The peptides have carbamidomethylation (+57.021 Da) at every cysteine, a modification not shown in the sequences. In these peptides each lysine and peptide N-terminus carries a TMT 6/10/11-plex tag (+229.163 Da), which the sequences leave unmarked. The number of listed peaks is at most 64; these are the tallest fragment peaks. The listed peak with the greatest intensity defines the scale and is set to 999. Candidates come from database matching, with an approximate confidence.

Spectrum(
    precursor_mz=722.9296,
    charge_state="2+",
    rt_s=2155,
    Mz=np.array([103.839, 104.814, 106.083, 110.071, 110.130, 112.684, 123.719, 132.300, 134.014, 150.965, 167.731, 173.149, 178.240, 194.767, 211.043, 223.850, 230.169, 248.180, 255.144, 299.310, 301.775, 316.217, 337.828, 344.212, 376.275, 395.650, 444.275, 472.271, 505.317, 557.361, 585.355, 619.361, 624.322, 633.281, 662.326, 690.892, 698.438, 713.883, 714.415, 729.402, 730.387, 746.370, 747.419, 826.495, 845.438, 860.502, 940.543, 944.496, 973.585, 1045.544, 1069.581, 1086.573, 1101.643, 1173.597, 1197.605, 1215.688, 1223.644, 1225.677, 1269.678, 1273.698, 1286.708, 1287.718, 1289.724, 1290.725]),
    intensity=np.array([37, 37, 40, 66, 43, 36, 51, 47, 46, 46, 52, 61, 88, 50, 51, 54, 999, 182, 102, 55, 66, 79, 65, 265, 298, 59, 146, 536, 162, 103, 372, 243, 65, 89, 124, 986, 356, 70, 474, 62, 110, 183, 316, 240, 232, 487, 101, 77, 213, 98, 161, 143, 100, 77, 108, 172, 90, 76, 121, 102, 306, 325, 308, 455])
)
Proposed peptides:
* NQILQNEK	99%
Mods: only the fixed ones
Elemental formula: C57[13C]8H111N15[15N]2O19
Precursor error: -0.3 ppm
Intensity explained: 51%
Bond coverage: 7 of 7
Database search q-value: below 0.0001
From protein: Myosin heavy chain 10 (MYH10, A0ABI7Z1Y0)
Organism: Felis catus
Precursor neutral mass: 1443.845 Da
Stretches of unproven order: none
Ions assigned: 230.169 is cleaved tag | 472.271 is b2 | 860.502 is y5 | 714.415 is p-17^2 | 585.355 is b3 | 698.438 is b4 | 747.419 is y4 | 376.275 is y1 | 344.212 is b1 | 619.361 is y3 | 826.495 is b5 | 973.585 is y6 | 505.317 is y2 | 1069.581 is b7 | 444.275 is a2 | 730.387 is y4-17 | 557.361 is a3 | 940.543 is b6 | 1101.643 is y7 | 316.217 is a1 | 729.402 is y4-18

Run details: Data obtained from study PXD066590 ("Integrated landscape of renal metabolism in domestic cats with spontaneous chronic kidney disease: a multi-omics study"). The origin of the sample is Felis catus. Cleavage enzyme: trypsin. Note that the instrument was Orbitrap Fusion Lumos.